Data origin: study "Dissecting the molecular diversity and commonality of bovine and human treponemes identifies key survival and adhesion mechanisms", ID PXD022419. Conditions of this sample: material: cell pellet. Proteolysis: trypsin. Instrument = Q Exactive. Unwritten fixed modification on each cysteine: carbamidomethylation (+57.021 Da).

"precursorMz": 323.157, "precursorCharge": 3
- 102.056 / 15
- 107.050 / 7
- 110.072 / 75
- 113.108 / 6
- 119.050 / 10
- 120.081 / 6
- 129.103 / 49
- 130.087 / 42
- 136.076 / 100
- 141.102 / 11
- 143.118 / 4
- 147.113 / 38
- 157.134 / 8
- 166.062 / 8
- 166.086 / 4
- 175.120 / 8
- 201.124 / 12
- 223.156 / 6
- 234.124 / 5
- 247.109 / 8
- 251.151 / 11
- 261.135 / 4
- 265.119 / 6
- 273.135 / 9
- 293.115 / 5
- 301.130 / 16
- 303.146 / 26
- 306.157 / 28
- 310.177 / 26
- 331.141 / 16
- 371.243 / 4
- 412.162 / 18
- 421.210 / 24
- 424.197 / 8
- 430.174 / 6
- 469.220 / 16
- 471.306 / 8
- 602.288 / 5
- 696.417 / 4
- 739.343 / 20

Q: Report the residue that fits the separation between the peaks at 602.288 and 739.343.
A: With a residue mass of 137.059, histidine (H) matches the gap of 137.055.

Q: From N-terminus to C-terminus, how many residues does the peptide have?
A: A total of 7 residues.

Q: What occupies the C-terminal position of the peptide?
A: Lysine [K].

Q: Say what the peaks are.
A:
mz,ion
147.113,y1
310.177,y2
602.288,y4
739.343,y5
129.103,y1-H2O
130.087,y1-NH3
421.210,y3-H2O
201.124,a2
223.156,internal-LH-CO
251.151,internal-LH
265.119,internal-YE-CO
273.135,internal-HY-CO
293.115,internal-YE
301.130,internal-HY
412.162,internal-HYE-H2O
430.174,internal-HYE
102.056,imm. E
110.072,imm. H
136.076,imm. Y

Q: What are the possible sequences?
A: DLHYEYK, 99%

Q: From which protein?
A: Uncharacterized protein (HMPREF9195_01478, A0AA87NQQ0, Treponema medium), residues 95 to 101.

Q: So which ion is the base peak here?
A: The peak at m/z 136.076 is assigned to imm. Y, which represents the immonium ion of tyrosine.

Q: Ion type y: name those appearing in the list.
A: y1, y2, y4 and y5.

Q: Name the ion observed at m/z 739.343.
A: m/z 739.343 corresponds to y5, i.e. the last 5 residues (HYEYK), charge 1+.